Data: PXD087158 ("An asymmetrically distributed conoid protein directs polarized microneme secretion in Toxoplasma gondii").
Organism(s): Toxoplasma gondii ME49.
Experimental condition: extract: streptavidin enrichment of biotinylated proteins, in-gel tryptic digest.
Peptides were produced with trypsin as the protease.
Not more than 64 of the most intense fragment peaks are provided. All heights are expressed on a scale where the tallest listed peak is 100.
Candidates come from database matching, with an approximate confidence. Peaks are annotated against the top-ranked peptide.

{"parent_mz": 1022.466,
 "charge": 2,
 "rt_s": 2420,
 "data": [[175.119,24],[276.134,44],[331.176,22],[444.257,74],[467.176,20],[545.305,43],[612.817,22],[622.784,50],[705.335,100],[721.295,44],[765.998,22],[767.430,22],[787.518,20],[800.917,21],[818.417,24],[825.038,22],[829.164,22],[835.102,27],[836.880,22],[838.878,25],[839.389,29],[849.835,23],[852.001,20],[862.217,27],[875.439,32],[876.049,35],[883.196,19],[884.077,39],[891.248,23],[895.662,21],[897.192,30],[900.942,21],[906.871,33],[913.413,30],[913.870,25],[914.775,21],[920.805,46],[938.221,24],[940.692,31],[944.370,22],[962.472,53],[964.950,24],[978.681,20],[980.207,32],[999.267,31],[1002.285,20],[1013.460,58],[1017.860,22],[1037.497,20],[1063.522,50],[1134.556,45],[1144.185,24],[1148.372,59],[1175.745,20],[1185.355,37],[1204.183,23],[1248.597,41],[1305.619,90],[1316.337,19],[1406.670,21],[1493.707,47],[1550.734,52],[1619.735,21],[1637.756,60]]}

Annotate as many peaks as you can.
175.119 is y1 | 444.257 is y4 | 545.305 is y5 | 705.335 is y6 | 818.417 is y7 | 875.439 is y8 | 962.472 is y9 | 1063.522 is y10 | 1134.556 is y11 | 1248.597 is y12 | 1305.619 is y13 | 1406.670 is y14 | 1493.707 is y15 | 1550.734 is y16 | 1637.756 is y17 | 913.413 is y19++ | 276.134 is b3 | 1619.735 is y17-H2O | 721.295 is b8-H2O | 1013.460 is p-H2O++

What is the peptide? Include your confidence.
FAGMSGSTGNATSGLC(cam)TPTAR
Est. probability: 99%
Lower-ranked matches: -

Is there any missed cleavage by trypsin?
No.

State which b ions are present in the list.
b3.

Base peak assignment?
m/z 705.335 is identified as y6, representing the last 6 residues (CTPTAR), charge 1+.

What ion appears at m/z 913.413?
You are looking at y19++ at m/z 913.413, which corresponds to the last 19 residues (GMSGSTGNATSGLCTPTAR), charge 2+.